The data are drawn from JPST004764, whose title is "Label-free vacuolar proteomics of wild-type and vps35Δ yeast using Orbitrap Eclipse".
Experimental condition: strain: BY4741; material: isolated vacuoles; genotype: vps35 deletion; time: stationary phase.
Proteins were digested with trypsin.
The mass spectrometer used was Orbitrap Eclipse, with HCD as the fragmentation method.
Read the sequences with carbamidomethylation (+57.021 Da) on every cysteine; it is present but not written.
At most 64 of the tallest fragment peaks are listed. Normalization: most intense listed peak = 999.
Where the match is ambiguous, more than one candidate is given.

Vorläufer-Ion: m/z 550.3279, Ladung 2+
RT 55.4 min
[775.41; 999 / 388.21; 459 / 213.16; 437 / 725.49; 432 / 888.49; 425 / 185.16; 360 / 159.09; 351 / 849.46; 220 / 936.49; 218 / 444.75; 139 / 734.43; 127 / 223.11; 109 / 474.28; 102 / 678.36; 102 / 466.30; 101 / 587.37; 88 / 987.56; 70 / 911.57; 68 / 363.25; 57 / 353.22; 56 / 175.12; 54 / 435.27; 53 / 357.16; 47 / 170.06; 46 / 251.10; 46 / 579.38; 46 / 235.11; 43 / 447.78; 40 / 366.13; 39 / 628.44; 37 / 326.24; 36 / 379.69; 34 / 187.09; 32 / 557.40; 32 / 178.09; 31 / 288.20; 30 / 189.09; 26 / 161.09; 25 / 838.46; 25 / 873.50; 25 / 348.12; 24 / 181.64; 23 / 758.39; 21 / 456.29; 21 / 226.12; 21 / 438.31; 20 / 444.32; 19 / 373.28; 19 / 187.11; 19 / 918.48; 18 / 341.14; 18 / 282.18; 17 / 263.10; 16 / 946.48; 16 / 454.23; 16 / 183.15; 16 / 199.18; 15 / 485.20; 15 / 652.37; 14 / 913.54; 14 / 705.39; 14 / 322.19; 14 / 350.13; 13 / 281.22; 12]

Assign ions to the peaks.
  373.28 y3
  444.32 y4
  557.40 y5
  628.44 y6
  725.49 y7
  363.25 y7^2
  911.57 y8
  456.29 y8^2
  189.09 b2
  447.78 y8-NH3^2
  357.16 b3-H2O
  161.09 a2
  159.09 imm W

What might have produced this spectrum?
STWPALALIK 99%
Probable co-eluting peptide: YSDFLWLR, 2+, precursor 550.28. Ions: y1 175.12, b2 251.10, y2 288.20, b3 366.13, y3 474.28, y4 587.37, y5 734.43, y6 849.46, y7 936.49